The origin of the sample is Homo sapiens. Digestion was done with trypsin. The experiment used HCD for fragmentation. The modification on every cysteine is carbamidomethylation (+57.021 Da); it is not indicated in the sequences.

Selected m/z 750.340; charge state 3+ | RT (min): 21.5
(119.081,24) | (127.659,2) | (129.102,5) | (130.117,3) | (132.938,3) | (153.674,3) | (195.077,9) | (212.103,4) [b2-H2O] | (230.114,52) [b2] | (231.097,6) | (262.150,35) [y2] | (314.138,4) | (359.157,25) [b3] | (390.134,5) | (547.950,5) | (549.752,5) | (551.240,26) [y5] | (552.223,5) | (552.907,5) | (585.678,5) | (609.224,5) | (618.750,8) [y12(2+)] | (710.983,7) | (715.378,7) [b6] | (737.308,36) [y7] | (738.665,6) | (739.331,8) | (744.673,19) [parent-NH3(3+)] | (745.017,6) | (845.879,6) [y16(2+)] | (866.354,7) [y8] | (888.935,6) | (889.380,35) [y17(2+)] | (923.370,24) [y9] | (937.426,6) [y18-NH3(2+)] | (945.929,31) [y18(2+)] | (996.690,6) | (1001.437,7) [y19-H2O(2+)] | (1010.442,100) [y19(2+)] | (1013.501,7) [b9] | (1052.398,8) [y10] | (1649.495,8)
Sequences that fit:
1) TQEISRPNSPSEGEGESSDSR (0.99)
PTMs: none; Chemical formula: C87H141N29O41; Measured neutral mass: 2247.998 Da